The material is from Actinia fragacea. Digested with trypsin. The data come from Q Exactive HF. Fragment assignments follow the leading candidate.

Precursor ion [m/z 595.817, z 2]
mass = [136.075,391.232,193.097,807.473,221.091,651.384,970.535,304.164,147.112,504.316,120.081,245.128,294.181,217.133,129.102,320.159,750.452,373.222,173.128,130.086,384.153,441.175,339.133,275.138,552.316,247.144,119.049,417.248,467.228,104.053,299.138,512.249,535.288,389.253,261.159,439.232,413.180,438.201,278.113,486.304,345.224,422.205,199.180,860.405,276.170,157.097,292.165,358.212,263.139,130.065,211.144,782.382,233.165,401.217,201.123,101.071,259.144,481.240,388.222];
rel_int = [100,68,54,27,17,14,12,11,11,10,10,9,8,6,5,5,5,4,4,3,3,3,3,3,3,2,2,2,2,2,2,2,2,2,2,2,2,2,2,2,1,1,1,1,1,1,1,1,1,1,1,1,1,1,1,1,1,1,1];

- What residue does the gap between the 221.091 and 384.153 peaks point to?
  Measured gap 163.062 versus residue mass 163.063: a match to tyrosine (Y).

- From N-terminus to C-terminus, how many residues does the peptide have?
  Number of residues: 10.

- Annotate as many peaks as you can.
  147.112 (y1); 294.181 (y2); 391.232 (y3); 504.316 (y4); 651.384 (y5); 750.452 (y6); 807.473 (y7); 970.535 (y8); 221.091 (b2); 384.153 (b3); 441.175 (b4); 129.102 (y1-H2O); 130.086 (y1-NH3); 276.170 (y2-H2O); 373.222 (y3-H2O); 486.304 (y4-H2O); 782.382 (b7-H2O); 193.097 (a2); 413.180 (a4); 157.097 (internal-GV); 211.144 (internal-LP); 217.133 (internal-PF-CO); 233.165 (internal-FL-CO); 245.128 (internal-PF); 247.144 (internal-VF); 261.159 (internal-FL); 304.164 (internal-GVF); 320.159 (internal-YGV); 358.212 (internal-FLP); 417.248 (internal-GVFL); 467.228 (internal-YGVF); 120.081 (Imm-F); 136.075 (Imm-Y)

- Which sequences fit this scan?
  GYYGVFLPFK (confidence 0.99)

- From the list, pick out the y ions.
  y1, y2, y3, y4, y5, y6, y7 and y8.

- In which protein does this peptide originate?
  Collagen alpha-1(II) chain-like (LOC116304829, A0A6P8IX03, Actinia tenebrosa), residues 95 to 104; the same sequence is also encoded elsewhere (other genes: 1).

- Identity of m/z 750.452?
  At m/z 750.452 the ion is y6, which denotes the last 6 residues (VFLPFK), charge 1+.